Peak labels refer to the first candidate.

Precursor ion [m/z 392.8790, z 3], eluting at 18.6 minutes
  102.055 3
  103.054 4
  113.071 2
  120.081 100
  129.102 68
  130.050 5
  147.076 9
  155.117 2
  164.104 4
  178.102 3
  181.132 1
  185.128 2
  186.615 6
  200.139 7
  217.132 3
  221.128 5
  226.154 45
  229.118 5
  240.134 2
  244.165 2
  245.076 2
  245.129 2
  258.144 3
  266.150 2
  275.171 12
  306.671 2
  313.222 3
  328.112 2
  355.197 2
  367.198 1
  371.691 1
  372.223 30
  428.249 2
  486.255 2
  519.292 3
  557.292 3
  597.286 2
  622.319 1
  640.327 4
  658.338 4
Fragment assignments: 147.076 -> y1, 275.171 -> y2, 372.223 -> y3, 186.615 -> y3++, 519.292 -> y4, 200.139 -> b2, 313.222 -> b3, 428.249 -> b4, 557.292 -> b5, 658.338 -> b6, 130.050 -> y1-NH3, 258.144 -> y2-NH3, 355.197 -> y3-NH3, 178.102 -> y3-NH3++, 640.327 -> b6-H2O, 217.132 -> int. FP-CO, 226.154 -> int. PK, 229.118 -> int. ID, 245.076 -> int. DE, 245.129 -> int. FP, 486.255 -> int. KIDE, 102.055 -> imm E, 120.081 -> imm F
Assignment: AKIDETFPKQ (99%)
Mods: none | Calculated monoisotopic mass: 1175.6186 Da | Precursor mass error: -2.9 ppm | Explained intensity: 71% | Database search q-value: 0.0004 | Protein match: Apolipoprotein C-I (apoc1, A0A1S3N6L4) | Taxon: Salmo salar | Residues whose order the peaks leave open: A1-K2

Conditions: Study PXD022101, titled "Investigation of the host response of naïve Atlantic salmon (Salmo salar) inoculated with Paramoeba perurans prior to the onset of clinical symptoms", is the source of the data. The sample material stems from Salmo salar. Recorded for this sample: material: blood serum. Digestion: trypsin. Spectra were acquired by HCD fragmentation; the instrument was Q Exactive.